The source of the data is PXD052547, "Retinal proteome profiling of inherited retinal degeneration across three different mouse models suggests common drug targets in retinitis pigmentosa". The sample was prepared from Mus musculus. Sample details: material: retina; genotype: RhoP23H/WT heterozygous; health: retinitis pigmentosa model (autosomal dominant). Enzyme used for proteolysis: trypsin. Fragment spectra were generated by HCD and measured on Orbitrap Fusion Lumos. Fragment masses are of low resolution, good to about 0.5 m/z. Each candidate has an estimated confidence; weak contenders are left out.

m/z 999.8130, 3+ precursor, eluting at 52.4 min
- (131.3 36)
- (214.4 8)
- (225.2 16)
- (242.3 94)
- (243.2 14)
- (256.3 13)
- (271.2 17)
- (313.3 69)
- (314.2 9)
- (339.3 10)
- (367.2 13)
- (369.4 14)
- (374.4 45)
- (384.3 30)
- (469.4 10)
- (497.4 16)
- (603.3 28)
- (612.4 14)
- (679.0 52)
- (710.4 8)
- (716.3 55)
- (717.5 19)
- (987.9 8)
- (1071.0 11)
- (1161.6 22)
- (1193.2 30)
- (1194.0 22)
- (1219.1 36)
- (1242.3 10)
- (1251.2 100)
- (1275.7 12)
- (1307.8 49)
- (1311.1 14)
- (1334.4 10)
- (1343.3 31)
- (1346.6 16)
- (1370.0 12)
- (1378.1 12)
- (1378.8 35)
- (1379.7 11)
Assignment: LQAALDNEAGGRPAM(+15.99)EPGN(+0.98)GSLDLGGDAAGR [15%]; LQAALDNEAGGRPAM(+15.99)EPGNGSLDLGGDAAGR as its M+1 isotope [10%]; LQAALDN(+0.98)EAGGRPAM(+15.99)EPGNGSLDLGGDAAGR [10%]; other [65%]
Peak labels under the best match:
b(2)-NH3+ 225.2
b(2)+ 242.3
b(3)+ 313.3
b(4)-NH3+ 367.2
y(4)+ 374.4
b(4)+ 384.3
a(5)+ 469.4
b(5)+ 497.4
y(7)+ 603.3
b(6)+ 612.4
y(8)+ 716.3
y(8)+ isotope 717.5
y(26)-H2O++ 1242.3
y(26)++ 1251.2
b(13)-H2O+ 1275.7
y(27)++ 1307.8
y(28)-H2O++ 1334.4
y(28)++ 1343.3
y(29)++ 1378.8